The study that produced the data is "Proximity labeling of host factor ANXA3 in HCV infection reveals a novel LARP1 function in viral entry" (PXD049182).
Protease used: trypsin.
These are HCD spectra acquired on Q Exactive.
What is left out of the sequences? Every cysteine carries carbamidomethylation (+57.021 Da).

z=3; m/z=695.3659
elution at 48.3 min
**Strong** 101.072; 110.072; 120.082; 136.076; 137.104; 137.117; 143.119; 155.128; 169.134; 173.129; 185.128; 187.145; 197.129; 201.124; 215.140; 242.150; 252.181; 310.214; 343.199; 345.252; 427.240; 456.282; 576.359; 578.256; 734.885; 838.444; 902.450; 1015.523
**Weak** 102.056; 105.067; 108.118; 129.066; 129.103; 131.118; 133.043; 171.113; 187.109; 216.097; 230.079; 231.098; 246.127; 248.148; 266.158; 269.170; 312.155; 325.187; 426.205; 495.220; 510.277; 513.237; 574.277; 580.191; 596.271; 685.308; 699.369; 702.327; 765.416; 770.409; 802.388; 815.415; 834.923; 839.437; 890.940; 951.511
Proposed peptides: {"LTLQPVDNSTISLQM[+15.9949]GTNK[+8.0142]": "99%"}
Mods: oxidation on M15 and a heavy SILAC label on K19 | Monoisotopic mass: 2083.0711 Da | Protein match: Calponin-3 (CNN3, Q15417) | Neutral mass: 2083.076 Da | Order not fixed by the main ion series: L1-T2, L3-Q4, P5-T10, G16-T17
Matched peaks:
m/z 101.072: imm Q
m/z 137.117: y1-H2O
m/z 155.128: y1
m/z 187.145: a2
m/z 197.129: b2-H2O
m/z 215.140: b2
m/z 269.170: y2
m/z 310.214: b3-H2O
m/z 312.155: internal-PVD
m/z 325.187: internal-QPV
m/z 343.199: internal-TLQ
m/z 427.240: y4
m/z 456.282: b4
m/z 510.277: y5-CH4SO
m/z 574.277: y5
m/z 685.308: y6-NH3
m/z 702.327: y6
m/z 815.415: y7
m/z 902.450: y8
m/z 1015.523: y9